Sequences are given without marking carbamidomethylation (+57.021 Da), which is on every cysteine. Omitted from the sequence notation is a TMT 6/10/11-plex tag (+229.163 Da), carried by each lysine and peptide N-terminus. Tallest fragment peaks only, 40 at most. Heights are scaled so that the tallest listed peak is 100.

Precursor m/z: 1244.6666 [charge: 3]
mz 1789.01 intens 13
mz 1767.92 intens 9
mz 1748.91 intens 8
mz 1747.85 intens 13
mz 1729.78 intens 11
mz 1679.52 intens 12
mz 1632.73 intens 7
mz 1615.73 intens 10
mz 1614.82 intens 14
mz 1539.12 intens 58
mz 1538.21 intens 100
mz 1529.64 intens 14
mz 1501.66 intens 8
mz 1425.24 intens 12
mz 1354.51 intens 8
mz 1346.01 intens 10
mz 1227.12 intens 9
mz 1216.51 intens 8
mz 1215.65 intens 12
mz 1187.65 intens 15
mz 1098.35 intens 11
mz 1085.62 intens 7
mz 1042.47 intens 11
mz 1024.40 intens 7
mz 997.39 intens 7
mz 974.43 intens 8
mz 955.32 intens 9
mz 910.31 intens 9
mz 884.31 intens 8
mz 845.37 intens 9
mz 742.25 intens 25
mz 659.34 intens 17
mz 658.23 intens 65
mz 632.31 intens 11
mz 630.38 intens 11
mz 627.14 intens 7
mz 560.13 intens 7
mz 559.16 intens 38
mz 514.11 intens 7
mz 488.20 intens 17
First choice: EEAVPEASPVTQAGASVITVETVIQENVGAQK with a sodium ion in place of a proton (+21.982 Da); the site is not settled
Confidence in the match: low
Also possible: none
Neutral mass: 3730.978 Da
Peak identities: y28++ (1538.21) | b4 (658.23) | b3 (559.16) | b2 (488.20) | b4 isotope (659.34) | b30++ (1614.82) | y9 (1215.65) | y26++ (1425.24) | a4 (630.38) | y4 (632.31) | b8 (1042.47) | y24++ (1346.01) | b7 (955.32) | y6 (845.37) | y7 (974.43) | b27++ (1501.66) | b6 (884.31) | y9 isotope (1216.51) | b3 isotope (560.13) | y8-NH3 (1085.62)

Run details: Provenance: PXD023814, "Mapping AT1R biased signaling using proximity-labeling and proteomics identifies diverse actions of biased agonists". The sample was prepared from Homo sapiens. Sample details: material: cells (streptavidin-enriched proximity-labeled proteins); genotype: doxycycline-inducible AT1R-APEX overexpression; extract: biotin-streptavidin enrichment; method: TMT multiplexed labeling, Orbitrap. Peptides were produced with trypsin as the protease. The method of fragmentation was CID. Fragment tolerance: 0.5 m/z.